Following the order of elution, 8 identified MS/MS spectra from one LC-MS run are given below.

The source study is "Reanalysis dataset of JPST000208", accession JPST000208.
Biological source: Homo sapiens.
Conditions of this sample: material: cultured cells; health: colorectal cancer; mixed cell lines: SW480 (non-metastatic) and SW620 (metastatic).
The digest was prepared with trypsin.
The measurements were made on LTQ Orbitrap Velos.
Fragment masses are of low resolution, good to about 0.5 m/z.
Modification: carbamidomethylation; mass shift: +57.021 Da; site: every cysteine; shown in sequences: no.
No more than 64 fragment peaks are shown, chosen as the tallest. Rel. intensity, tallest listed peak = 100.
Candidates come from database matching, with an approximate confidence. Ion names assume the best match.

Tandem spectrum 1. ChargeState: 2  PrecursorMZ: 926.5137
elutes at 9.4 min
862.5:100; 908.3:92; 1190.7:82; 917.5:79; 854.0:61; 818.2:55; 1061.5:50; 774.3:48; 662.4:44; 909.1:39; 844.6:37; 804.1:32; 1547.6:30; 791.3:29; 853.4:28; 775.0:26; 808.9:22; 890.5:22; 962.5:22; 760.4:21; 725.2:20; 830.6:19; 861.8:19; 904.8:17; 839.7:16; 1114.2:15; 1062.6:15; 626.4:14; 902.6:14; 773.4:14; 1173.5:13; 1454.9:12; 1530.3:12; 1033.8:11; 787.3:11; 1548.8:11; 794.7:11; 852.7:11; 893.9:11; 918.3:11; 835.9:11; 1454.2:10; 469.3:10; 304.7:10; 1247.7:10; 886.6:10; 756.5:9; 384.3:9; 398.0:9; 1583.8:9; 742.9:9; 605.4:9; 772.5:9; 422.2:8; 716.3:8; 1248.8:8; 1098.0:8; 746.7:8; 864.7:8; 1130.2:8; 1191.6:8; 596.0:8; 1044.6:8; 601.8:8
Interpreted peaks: y7 = 605.4; y8 = 662.4; y9 = 791.3; y10 = 890.5; b9 = 962.5; b10 = 1061.5; b11 = 1190.7; b11^2 = 596.0; b12 = 1247.7; b17^2 = 818.2; b10-NH3 = 1044.6; b16^2 or y9-NH3 = 774.3; prec-H2O^2 = 917.5; b10+i = 1062.6; b11+i = 1191.6; b12+i = 1248.8
Proposed sequence: RIKPAATSHVEGSGGVSAK
Conf.: very strong

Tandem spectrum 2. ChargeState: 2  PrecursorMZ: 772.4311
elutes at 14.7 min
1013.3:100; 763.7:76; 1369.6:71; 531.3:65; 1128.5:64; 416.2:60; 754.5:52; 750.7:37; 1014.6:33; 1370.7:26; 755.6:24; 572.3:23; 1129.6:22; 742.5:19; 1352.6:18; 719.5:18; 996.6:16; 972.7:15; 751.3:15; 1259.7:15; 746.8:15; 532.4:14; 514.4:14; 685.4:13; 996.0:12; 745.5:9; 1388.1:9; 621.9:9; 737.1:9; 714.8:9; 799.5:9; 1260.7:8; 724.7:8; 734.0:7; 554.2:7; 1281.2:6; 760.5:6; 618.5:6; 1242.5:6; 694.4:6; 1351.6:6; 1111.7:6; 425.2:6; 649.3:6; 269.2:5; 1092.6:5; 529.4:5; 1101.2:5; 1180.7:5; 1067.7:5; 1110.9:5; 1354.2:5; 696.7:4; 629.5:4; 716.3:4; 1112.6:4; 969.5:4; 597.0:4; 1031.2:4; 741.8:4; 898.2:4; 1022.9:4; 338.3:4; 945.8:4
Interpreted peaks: y3 = 416.2; y4 = 531.3; y6 = 745.5; y8 = 972.7; y11 = 1259.7; y12^2 = 694.4; b5 = 572.3; b7 = 799.5; b9 = 1013.3; b10 = 1128.5; b12 = 1369.6; y4-NH3 = 514.4; y11-NH3 = 1242.5; b4-H2O = 425.2; b5-H2O = 554.2; b9-NH3 = 996.6; b12-H2O = 1351.6; b12-NH3 = 1352.6; b12^2 or y12-H2O^2 = 685.4; prec-H2O^2 = 763.7; y4+i = 532.4; b10+i = 1129.6; y11+i = 1260.7; b12+i = 1370.7
Proposed sequence: RKGTEVQVDDIKR
Conf.: very strong

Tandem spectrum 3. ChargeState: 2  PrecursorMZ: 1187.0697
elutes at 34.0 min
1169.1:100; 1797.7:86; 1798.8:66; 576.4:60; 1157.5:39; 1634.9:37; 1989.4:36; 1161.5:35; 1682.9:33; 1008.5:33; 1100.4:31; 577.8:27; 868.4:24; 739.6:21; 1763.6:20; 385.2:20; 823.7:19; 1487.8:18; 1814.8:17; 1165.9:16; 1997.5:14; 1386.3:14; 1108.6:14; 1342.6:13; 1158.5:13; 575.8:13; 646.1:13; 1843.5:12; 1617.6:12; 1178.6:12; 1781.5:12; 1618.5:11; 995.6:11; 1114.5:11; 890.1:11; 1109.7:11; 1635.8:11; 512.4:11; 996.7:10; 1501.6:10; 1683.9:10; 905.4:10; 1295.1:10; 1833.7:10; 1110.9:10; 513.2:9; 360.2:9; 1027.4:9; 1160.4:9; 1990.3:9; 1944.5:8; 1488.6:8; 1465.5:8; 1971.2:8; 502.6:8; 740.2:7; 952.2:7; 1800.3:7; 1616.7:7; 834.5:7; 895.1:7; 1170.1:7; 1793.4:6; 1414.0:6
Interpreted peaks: y3 = 360.2; y5 = 576.4; y13 = 1634.9; y14 = 1763.6; b3 = 385.2; b6 = 739.6; b7 = 868.4; b13 = 1682.9; b14 = 1797.7; b18^2 = 1100.4; y12-H2O = 1487.8; y13-H2O = 1616.7; y13+i = 1635.8; b13+i = 1683.9; b14+i = 1798.8
Proposed sequence: IRDKPEEQWWNAEDSEGKR
Conf.: very strong

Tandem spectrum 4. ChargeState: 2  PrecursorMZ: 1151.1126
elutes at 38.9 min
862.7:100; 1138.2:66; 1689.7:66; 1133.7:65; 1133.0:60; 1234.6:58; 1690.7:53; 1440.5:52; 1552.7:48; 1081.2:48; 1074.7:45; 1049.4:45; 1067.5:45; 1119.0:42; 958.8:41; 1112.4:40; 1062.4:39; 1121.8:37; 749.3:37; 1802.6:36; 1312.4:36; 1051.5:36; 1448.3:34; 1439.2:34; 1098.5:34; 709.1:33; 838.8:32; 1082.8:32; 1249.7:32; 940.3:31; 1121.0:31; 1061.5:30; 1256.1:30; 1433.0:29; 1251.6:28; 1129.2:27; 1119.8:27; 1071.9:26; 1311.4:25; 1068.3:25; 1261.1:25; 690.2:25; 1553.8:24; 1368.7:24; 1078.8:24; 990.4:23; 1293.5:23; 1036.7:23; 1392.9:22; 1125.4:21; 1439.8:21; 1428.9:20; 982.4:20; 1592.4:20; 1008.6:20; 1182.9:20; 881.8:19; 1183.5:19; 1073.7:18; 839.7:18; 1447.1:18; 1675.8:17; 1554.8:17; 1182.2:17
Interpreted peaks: y5 = 709.1; y8 = 1067.5; y9 = 1182.2; y10 = 1311.4; y11 = 1439.8; y12 = 1552.7; y13 = 1689.7; y14 = 1802.6; y17^2 = 1071.9; b7 = 749.3; b8 = 862.7; b9 = 990.4; b11 = 1234.6; y10-H2O = 1293.5; y12+i = 1553.8; y13+i = 1690.7
Proposed sequence: GTKVILHLKEDQTEYLEER
Conf.: very strong

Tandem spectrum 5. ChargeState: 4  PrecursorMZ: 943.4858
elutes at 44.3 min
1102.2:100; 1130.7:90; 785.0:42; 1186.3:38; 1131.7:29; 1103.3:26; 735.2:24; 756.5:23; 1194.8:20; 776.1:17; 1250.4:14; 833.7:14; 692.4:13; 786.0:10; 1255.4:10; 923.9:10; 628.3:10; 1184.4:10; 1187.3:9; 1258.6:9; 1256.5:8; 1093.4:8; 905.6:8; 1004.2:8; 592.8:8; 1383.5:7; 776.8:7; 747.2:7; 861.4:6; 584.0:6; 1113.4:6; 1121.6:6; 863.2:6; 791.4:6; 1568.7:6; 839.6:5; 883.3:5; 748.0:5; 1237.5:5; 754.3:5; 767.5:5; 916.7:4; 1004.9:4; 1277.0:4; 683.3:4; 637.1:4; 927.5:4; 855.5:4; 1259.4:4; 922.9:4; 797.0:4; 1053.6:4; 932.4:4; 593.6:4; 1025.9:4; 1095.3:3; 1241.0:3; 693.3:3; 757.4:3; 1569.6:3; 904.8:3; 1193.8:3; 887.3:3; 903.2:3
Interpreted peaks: y18^2 = 1004.2; y19^2 = 1053.6; y20^2 = 1102.2; y20^3 = 735.2; y21^2 = 1130.7; y22^2 = 1194.8; y23^2 = 1258.6; b7 = 855.5; b10^2 = 592.8; b11 = 1255.4; b11^2 = 628.3; b12^2 = 692.4; b13^2 = 756.5; b14 = 1568.7; b14^2 = 785.0; b17^2 = 932.4; y8-H2O = 927.5; y20-H2O^2 = 1093.4; b15^2 or y23-H2O^3 = 833.7; b11+i = 1256.5; b14+i = 1569.6
Proposed sequence: ELAQRQEEEAAQQGPVVVSPASDYKDKYSHLIGK
Conf.: strong

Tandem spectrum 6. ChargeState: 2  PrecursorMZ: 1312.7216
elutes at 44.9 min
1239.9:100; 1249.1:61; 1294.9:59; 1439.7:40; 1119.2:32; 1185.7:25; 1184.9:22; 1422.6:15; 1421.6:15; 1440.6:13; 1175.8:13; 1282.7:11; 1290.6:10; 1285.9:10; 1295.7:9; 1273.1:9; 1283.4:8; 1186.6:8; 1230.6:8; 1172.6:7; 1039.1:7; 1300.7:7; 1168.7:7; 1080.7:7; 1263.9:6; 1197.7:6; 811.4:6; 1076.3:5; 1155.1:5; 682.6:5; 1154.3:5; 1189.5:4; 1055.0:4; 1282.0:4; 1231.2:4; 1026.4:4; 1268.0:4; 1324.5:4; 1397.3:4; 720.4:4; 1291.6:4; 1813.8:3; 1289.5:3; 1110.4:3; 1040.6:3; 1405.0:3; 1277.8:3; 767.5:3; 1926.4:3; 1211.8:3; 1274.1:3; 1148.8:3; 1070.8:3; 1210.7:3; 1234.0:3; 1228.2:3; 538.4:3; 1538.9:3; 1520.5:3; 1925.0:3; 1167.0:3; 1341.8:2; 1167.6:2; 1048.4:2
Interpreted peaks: y12 = 1185.7; y13 = 1300.7; b7 = 811.4; b9 = 1080.7; b11 = 1324.5; b12 = 1439.7; b13 = 1538.9; b21^2 = 1119.2; b22^2 = 1175.8; b23^2 = 1239.9; y12-H2O = 1167.6; y12-NH3 = 1168.7; y13-H2O = 1282.7; y18-H2O = 1925.0; b12-H2O = 1421.6; b12-NH3 = 1422.6; b23-H2O^2 = 1230.6; y12+i = 1186.6; b12+i = 1440.6
Proposed sequence: IVSRPEELREDDVGTGAGLLEIKK
Conf.: strong

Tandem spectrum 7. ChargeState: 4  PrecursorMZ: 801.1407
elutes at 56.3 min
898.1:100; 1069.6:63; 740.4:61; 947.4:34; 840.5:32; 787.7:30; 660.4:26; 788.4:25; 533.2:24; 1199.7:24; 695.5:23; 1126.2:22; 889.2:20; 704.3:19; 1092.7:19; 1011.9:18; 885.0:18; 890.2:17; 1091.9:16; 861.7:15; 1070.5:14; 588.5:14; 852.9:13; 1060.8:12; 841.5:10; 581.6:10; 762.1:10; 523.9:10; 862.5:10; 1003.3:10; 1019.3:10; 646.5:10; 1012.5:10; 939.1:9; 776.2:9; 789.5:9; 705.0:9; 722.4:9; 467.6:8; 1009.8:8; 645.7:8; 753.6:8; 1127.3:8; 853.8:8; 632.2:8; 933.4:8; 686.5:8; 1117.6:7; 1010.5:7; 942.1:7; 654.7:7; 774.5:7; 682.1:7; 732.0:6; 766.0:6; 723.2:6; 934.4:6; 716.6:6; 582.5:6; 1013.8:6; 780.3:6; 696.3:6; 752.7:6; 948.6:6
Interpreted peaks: y5 = 533.2; y7 = 776.2; y9 = 1019.3; y10^2 = 588.5; y12^2 = 660.4; y13^2 = 740.4; y15^2 = 840.5; y16^2 = 898.1; y17^2 = 947.4; y18^2 = 1011.9; y19^2 = 1069.6; y20^2 = 1126.2; y21^2 = 1199.7; b12^2 = 704.3; b13^2 = 762.1; b16^2 = 942.1; b19^2 = 1091.9
Proposed sequence: QHKPSIIFIDEVDSLCGSRNENESEAAR
Conf.: very strong

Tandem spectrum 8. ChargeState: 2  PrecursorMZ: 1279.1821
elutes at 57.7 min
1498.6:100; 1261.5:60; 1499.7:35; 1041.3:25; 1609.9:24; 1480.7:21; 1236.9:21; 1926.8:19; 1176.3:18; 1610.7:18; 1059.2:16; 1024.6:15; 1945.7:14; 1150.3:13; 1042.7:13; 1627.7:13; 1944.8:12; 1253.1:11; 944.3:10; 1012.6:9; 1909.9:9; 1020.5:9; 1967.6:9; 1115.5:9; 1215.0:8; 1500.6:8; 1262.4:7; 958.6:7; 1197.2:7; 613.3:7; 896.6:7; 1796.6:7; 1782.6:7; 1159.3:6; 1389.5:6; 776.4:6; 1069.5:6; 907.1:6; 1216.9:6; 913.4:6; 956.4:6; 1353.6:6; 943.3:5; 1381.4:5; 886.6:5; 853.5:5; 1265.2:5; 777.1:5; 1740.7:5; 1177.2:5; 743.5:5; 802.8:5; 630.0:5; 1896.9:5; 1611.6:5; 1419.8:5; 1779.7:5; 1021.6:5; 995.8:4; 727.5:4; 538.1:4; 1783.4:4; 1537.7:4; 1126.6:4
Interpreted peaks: y7 = 613.3; y8 = 776.4; y9 = 907.1; y10 = 1020.5; y12 = 1176.3; y15 = 1498.6; y18 = 1796.6; y19 = 1909.9; y20^2 = 1012.6; y22^2 = 1150.3; y23^2 = 1215.0; b9 = 1059.2; b12 = 1381.4; b14 = 1537.7; b17 = 1944.8; y6-H2O = 538.1; y12-NH3 = 1159.3; y15-H2O = 1480.7; y18-NH3 = 1779.7; b5-H2O = 630.0; b8-H2O = 913.4; b9-H2O = 1041.3; b17-H2O = 1926.8; a12 = 1353.6; y10+i = 1021.6; y12+i = 1177.2; y15+i = 1499.7; b17+i = 1945.7
Proposed sequence: EKFENLGIQPPKGVLMYGPPGTGK
Conf.: very strong